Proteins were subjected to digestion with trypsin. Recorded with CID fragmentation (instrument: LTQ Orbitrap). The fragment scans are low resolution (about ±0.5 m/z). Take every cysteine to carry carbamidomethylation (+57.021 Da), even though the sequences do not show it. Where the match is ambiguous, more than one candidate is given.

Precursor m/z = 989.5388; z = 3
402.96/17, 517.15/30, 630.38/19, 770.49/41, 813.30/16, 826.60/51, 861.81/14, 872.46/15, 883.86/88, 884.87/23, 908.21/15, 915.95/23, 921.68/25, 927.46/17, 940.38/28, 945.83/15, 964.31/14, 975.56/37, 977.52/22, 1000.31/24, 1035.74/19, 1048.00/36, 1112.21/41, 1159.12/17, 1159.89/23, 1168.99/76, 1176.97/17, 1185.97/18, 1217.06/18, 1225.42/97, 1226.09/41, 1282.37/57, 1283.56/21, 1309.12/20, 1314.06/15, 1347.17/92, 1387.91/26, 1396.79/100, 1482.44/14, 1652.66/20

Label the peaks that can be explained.
402.96 [y3+], 517.15 [y4+], 630.38 [y5+], 770.49 [b13++], 826.60 [b14++], 872.46 [y7+], 883.86 [b15++], 921.68 [y16++], 927.46 [b16++], 1000.31 [y8+], 1048.00 [b18++], 1112.21 [b19++], 1159.89 [b20-H2O++], 1168.99 [b20++], 1176.97 [y20-NH3++ or y20-H2O++], 1185.97 [y20++], 1217.06 [b21-NH3++ or b21-H2O++], 1225.42 [b21++], 1282.37 [b22++], 1347.17 [b23++], 1387.91 [b24-H2O++ or b24-NH3++], 1396.79 [b24++], 1482.44 [b12+], 1652.66 [b14+]

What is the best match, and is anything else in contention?
1. LIEQLPQRM[Oxidation]DELGINSLQELINEVR (good, 90%)

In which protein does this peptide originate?
Dihydroorotate dehydrogenase (pyrD, A0A2T5IL19), residues 278 to 302.